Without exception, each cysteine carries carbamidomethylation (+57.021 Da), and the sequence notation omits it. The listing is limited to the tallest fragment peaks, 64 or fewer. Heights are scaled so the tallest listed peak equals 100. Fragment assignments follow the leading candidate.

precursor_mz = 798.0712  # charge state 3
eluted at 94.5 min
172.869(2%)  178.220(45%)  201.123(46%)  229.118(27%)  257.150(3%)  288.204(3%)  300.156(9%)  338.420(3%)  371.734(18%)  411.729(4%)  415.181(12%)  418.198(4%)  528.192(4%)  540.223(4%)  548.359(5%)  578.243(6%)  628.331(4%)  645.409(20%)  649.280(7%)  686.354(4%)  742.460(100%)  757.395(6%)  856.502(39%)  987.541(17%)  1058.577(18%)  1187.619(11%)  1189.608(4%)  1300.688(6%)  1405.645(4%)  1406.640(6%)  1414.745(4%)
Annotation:
288.204,y_2 +LR
548.359,y_4 +LF
645.409,y_5 +P
742.460,y_6 +P
371.734,y_6^2
856.502,y_7 +N
987.541,y_8 +M
1058.577,y_9 +A
1187.619,y_10 +E
1414.745,y_12 +NL
229.118,b_2 +DL
300.156,b_3 +A
415.181,b_4 +D
578.243,b_5 +Y
649.280,b_6 +A
1405.645,b_12
201.123,a_2
1406.640,b_12 M+1
Candidate: DLADYASK[+114.0429]NLEAMNPPLFLR, almost certain, 99%
Mods: a diglycine remnant of ubiquitin on K8 | Formula: C106H166N28O33S | Mass error: +1.0 ppm | Share of listed intensity explained: 79% | Protein: Ubiquitin conjugation factor E4 A (UBE4A, Q14139) | Protein positions: 767-786 | Neutral mass: 2391.192 Da | Residues the ladder does not order: D1-L2, S7-K8, N9-L10, L17-F18, L19-R20

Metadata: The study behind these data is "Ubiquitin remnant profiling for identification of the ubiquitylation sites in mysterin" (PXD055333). Derived from Homo sapiens. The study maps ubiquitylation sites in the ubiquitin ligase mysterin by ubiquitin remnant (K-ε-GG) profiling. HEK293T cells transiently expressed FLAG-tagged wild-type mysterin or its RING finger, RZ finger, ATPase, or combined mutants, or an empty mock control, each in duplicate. The sample: strain: HEK293T; material: cells; genotype: mysterin RING finger mutant (H4014N) overexpression; extract: K-ε-GG ubiquitin remnant peptide enrichment. The sample was digested using trypsin. Spectra from Orbitrap Fusion Lumos, fragmentation method HCD.